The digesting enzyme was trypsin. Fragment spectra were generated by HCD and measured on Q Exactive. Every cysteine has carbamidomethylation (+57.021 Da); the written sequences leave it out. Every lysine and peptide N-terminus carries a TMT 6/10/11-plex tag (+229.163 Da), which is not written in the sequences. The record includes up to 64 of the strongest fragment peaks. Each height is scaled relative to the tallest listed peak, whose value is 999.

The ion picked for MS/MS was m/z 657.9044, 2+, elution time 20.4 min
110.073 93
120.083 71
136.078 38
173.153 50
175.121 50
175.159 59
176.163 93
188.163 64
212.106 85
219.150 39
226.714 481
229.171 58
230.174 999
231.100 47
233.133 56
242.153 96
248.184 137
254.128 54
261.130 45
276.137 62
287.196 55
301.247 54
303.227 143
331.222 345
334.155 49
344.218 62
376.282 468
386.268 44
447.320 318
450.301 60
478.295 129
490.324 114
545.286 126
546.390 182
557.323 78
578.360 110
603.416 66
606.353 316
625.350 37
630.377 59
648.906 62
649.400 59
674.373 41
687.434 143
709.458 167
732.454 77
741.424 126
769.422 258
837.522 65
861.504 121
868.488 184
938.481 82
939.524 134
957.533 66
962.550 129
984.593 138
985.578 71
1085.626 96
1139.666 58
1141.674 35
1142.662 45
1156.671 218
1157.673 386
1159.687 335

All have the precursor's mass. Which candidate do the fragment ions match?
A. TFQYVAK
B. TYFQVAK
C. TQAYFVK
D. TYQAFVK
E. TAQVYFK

Candidate A: TFQYVAK. b and y ions matched in the spectrum: 12 for A, 8 for B, 4 for C, 4 for D and 4 for E.

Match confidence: almost certain
Interpreted peaks:
230.174	intact tag
376.282	y1
331.222	b1
447.320	y2
606.353	b3
769.422	b4
868.488	b5
546.390	y3
709.458	y4
303.227	a1
984.593	y6
939.524	b6
478.295	b2
741.424	a4
578.360	a3
120.083	F immonium
837.522	y5
648.906	precursor-H2O++
450.301	a2
649.400	precursor-NH3++
136.078	Y immonium